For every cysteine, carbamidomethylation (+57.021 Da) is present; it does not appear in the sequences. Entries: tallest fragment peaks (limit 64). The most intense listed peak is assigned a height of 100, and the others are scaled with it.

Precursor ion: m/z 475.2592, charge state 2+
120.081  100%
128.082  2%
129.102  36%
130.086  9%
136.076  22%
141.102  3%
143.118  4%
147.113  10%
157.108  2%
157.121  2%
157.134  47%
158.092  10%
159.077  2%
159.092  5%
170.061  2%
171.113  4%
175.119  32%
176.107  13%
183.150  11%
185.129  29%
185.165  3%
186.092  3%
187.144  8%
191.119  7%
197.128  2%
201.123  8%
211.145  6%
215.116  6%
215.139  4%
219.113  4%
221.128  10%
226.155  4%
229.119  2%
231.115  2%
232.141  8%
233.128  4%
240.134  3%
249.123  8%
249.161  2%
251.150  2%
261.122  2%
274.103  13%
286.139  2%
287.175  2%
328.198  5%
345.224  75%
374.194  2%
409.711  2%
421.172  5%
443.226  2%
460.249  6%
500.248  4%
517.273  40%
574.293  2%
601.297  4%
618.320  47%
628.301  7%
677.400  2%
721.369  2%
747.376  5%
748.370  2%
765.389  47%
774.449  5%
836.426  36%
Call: IAFTGDLGR
Estimated confidence: 99%
Modifications: none; Elemental formula: C42H68N12O13; Species: Treponema denticola; Residues the ladder does not order: none
Labelled peaks: 120.081: immonium F, 143.118: internal LG-CO, 157.108: y_1-H2O, 157.134: a_2, 158.092: y_1-NH3, 159.077: internal TG, 171.113: internal LG, 175.119: y_1, 185.129: b_2, 191.119: internal AF-CO, 201.123: internal DL-CO, 215.116: y_2-NH3, 219.113: internal AF, 221.128: internal FT-CO, 229.119: internal DL, 231.115: internal FT-H2O, 232.141: y_2, 249.123: internal FT, 274.103: internal TGD, 286.139: internal GDL, 328.198: y_3-NH3, 345.224: y_3, 374.194: y_7-H2O++, 409.711: y_8-H2O++, 421.172: internal FTGD, 443.226: y_4-NH3, 460.249: y_4, 500.248: y_5-NH3, 517.273: y_5, 601.297: y_6-NH3, 618.320: y_6, 747.376: y_7-H2O, 748.370: y_7-NH3, 765.389: y_7, 836.426: y_8

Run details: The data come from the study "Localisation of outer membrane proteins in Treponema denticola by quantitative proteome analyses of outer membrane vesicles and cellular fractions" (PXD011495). Species sampled: Treponema denticola ATCC 35405. Sample conditions: strain: ATCC 35405. For digestion, trypsin was used. Instrument: Q Exactive.